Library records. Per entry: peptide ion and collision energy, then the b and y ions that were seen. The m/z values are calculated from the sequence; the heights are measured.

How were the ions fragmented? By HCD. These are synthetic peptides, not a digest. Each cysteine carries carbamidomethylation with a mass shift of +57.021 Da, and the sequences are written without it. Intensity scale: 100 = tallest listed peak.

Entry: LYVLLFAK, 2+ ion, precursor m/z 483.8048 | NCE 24
147.113	2	y1
218.150	2	y2
277.155	38	b2
365.218	7	y3
376.223	7	b3
427.263	2	y7(2+)
478.302	10	y4
489.307	1	b4
591.386	27	y5
690.455	100	y6
853.518	24	y7

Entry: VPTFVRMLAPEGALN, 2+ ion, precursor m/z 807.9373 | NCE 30
133.061	29	y1
197.128	9	b2
246.145	42	y2
298.176	6	b3
317.182	4	y3
374.203	5	y4
445.245	5	b4
508.292	7	b9(2+)
600.299	68	y6
621.339	7	b11(2+)
649.850	42	b12(2+)
671.336	20	y7
685.368	47	b13(2+)
700.414	5	b6
758.403	4	y14(2+)
831.455	6	b7
944.539	33	b8
1015.576	100	b9
1071.562	9	y10
1170.630	4	y11
1241.671	14	b11
1298.693	13	b12
1317.698	5	y12
1369.730	50	b13
1418.746	6	y13
1482.814	6	b14

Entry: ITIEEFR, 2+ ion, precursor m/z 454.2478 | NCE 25
175.119	3	y1
215.139	46	b2
322.187	10	y2
347.182	12	y5(2+)
397.706	4	y6(2+)
451.230	14	y3
580.273	46	y4
693.357	100	y5
794.404	57	y6

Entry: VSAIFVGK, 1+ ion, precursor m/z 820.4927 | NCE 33
147.113	11	y1
187.108	10	b2
204.134	64	y2
258.145	53	b3
303.203	75	y3
371.229	66	b4
450.271	100	y4
518.297	60	b5
563.355	17	y5
617.366	9	b6
634.392	12	y6
674.387	3	b7
721.424	9	y7

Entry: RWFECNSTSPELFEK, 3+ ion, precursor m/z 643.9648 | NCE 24
147.113	7	y1
276.155	7	y2
310.153	7	b4(2+)
343.188	5	b2
381.705	45	y6(2+)
390.168	3	b5(2+)
423.224	10	y3
425.221	18	y7(2+)
447.190	6	b6(2+)
475.745	3	y8(2+)
490.256	16	b3
490.706	44	b7(2+)
536.308	7	y4
584.746	1	b9(2+)
619.299	39	b4
656.298	2	y11(2+)
665.350	6	y5
697.793	1	b11(2+)
762.403	100	y6
779.329	23	b5
827.870	2	b13(2+)
849.435	73	y7
892.391	2	b14(2+)
893.372	30	b6
950.483	44	y8
980.404	14	b7
1037.515	15	y9
1081.452	8	b8
1168.484	8	b9

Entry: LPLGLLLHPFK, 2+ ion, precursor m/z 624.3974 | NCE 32
147.113	9	y1
211.144	51	b2
294.181	7	y2
324.228	7	b3
381.250	19	b4
391.234	52	y3
429.284	2	b8(2+)
462.787	3	y8(2+)
494.334	13	b5
519.329	8	y9(2+)
528.293	15	y4
551.345	2	b10(2+)
567.855	100	y10(2+)
607.418	13	b6
641.377	14	y5
720.502	5	b7
754.461	21	y6
857.561	10	b8
867.545	9	y7
924.567	58	y8
1037.651	36	y9
1101.682	1	b10
1134.703	8	y10

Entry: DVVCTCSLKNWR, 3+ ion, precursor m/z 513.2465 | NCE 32
175.119	14	y1
215.103	35	b2
314.171	2	b3
361.198	7	y2
402.230	2	y6(2+)
475.241	17	y3
482.245	15	y7(2+)
532.769	36	y8(2+)
603.336	17	y4
612.784	100	y9(2+)
662.318	68	y10(2+)
716.420	10	y5
803.452	20	y6
963.483	22	y7
1064.531	24	y8
1224.561	2	y9

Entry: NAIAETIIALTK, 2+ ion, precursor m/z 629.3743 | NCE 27
147.113	4	y1
186.087	48	b2
248.160	10	y2
299.171	58	b3
361.245	7	y3
370.208	6	b4
432.282	10	y4
499.251	3	b5
536.834	4	y10(2+)
545.366	10	y5
600.299	2	b6
658.450	7	y6
759.497	18	y7
826.467	2	b8
888.540	29	y8
959.577	100	y9
1072.661	33	y10

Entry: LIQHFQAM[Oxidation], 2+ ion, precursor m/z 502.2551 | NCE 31
166.053	100	y1
227.175	27	b2
237.090	76	y2
355.234	7	b3
365.149	6	y3
384.214	6	b6(2+)
419.732	4	b7(2+)
445.713	5	y7(2+)
492.293	17	b4
512.217	11	y4
639.361	35	b5
649.276	10	y5
767.420	37	b6
777.335	27	y6
838.457	29	b7
890.419	16	y7

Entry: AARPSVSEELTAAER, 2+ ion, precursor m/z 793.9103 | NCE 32
143.081	15	b2
175.119	88	y1
299.183	100	b3
304.162	6	y2
375.199	7	y3
446.236	7	y4
464.230	10	b9(2+)
483.267	3	b5
520.772	7	b10(2+)
547.283	13	y5
571.296	7	b11(2+)
582.336	5	b6
642.333	3	b13(2+)
644.823	24	y12(2+)
660.367	28	y6
669.368	3	b7
722.873	8	y13(2+)
758.392	3	y14(2+)
789.410	19	y7
798.410	16	b8
918.453	8	y8
927.453	28	b9
1005.485	26	y9
1040.537	12	b10
1104.553	9	y10
1141.585	8	b11
1191.585	9	y11
1212.622	12	b12
1283.659	8	b13
1288.638	96	y12
1412.702	26	b14

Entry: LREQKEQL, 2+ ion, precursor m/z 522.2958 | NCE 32
132.102	13	y1
260.160	19	y2
270.192	17	b2
328.198	5	b5(2+)
392.719	43	b6(2+)
399.235	20	b3
456.749	57	b7(2+)
465.754	100	y7(2+)
517.298	9	y4
527.294	73	b4
655.389	76	b5
784.431	82	b6
912.490	5	b7
930.500	5	y7

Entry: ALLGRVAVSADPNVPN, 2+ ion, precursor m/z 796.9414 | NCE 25
133.061	2	y1
230.114	100	y2
329.182	3	y3
527.306	2	b11(2+)
540.278	7	y5
575.833	2	b12(2+)
632.854	8	b13(2+)
655.305	2	y6
681.441	3	b7
682.388	19	b14(2+)
780.509	11	b8
813.374	1	y8
867.541	2	b9
938.578	4	b10
1053.605	21	b11
1264.701	4	b13
1363.769	44	b14

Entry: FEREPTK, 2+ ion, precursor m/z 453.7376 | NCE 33
147.113	100	y1
248.160	18	y2
281.635	20	b4(2+)
315.682	13	y5(2+)
345.213	29	y3
433.219	13	b3
562.262	69	b4
630.357	17	y5
659.315	21	b5
759.400	30	y6
760.362	50	b6

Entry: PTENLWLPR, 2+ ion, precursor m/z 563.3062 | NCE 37
175.119	16	y1
199.108	26	b2
272.172	52	y2
328.150	6	b3
385.256	26	y3
442.193	15	b4
555.277	6	b5
571.335	64	y4
684.419	35	y5
741.357	1	b6
798.462	54	y6
927.505	78	y7
1028.552	100	y8